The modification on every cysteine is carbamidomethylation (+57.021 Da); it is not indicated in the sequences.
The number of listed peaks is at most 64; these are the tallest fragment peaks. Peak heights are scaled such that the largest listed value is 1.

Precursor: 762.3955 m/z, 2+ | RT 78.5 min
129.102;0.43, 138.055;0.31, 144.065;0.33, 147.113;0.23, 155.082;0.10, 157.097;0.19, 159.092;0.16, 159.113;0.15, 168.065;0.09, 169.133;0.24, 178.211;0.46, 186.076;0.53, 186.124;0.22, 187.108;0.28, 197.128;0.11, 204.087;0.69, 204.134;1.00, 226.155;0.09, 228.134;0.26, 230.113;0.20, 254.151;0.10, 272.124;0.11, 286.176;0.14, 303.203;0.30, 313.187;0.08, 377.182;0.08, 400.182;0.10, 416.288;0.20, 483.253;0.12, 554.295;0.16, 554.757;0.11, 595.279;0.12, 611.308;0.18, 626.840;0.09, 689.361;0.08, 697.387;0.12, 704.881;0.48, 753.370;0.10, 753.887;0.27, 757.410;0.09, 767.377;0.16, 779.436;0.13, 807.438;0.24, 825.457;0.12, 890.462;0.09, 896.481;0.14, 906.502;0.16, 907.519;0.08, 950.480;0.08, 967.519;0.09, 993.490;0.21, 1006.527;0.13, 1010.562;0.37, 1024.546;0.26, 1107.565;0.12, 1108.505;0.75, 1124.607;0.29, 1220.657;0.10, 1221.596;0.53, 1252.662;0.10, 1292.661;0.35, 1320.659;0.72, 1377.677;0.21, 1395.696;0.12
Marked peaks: 147.113 is y1 +K, 204.134 is y2 +G, 303.203 is y3 +V, 416.288 is y4 +L, 757.410 is y7 +PED, 1010.562 is y9 +PR, 1124.607 is y10 +N, 1252.662 is y11 +Q, 626.840 is y11++, 704.881 is y13++ +GV, 272.124 is b3 +DGV, 400.182 is b4 +Q, 767.377 is b7 +NPR, 1108.505 is b10 +PED, 554.757 is b10++, 1221.596 is b11 +L, 1320.659 is b12 +V, 1377.677 is b13 +G, 129.102 is y1-H2O, 186.124 is y2-H2O, 187.108 is y2-NH3, 286.176 is y3-NH3, 896.481 is y8-NH3, 554.295 is y10-NH3++, 1292.661 is a12, 753.887 is precursor-NH3++, 157.097 is internal GV, 228.134 is internal VQ, 611.308 is internal PEDLVG
Peptide call: DGVQNPRPEDLVGK
Confidence in the match: near certain, 99%
Other possibilities: none in contention
Modified residues: none | Formula: C64H106N20O23 | Calculated mass: 1522.7740 Da | Bonds covered: 9 of 13 | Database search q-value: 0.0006

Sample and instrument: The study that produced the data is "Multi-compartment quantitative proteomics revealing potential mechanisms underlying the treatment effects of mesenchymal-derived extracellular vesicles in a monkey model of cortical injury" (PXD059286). Taxon: Macaca mulatta. Experimental condition: material: depleted plasma; health: cortical injury of primary motor cortex; time: 14 days after injury (before second infusion). The peptides come from proteins digested with trypsin. Instrument: Orbitrap Fusion Lumos, HCD.